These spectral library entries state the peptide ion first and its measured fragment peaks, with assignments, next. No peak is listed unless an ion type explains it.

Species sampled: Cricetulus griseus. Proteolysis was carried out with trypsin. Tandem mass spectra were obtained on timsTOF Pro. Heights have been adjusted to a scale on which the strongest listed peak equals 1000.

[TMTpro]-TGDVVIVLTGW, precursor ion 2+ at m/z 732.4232
205.098/78 <y1>
262.122/70 <y2>
406.270/27 <b1>
425.311/28 <internal VIVL>
476.246/17 <y4>
578.307/144 <b3>
677.375/403 <b4>
776.443/1000 <b5>
889.529/451 <b6>
P(correct): 98%